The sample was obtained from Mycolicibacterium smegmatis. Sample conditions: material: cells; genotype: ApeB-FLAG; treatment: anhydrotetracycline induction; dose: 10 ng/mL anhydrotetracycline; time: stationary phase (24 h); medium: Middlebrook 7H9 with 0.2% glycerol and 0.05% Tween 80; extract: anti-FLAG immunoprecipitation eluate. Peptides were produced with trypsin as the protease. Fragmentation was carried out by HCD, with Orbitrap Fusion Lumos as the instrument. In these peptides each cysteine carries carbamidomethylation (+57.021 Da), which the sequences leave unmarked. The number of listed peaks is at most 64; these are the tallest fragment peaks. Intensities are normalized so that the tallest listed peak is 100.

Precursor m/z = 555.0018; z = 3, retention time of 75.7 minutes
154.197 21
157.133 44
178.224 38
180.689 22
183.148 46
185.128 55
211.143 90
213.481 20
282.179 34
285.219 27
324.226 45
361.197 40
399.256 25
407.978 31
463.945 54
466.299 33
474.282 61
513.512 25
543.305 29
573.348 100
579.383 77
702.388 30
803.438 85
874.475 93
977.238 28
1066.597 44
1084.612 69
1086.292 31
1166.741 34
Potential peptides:
1. LAAPLLPLATEVIWR | 99%
Mods: none
Formula: C80H131N19O19
Mass error: -2.0 ppm
Explained intensity: 71%
Backbone bonds with an ion: 9 of 14
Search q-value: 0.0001
Taxon: Mycolicibacterium smegmatis
Precursor neutral mass: 1661.984 Da
Order not shown by the fragments: L1-A2, A3-L5, P7-L8, W14-R15
Labelled peaks: a2 (157.133), PL-CO internal (183.148), b2 (185.128), PL internal (211.143), APL internal (282.179), PLL internal (324.226), y2 (361.197), b5 (466.299), y3 (474.282), y4 (573.348), b6 (579.383), y5 (702.388), y6 (803.438), y7 (874.475), y9-H2O (1066.597), y9 (1084.612)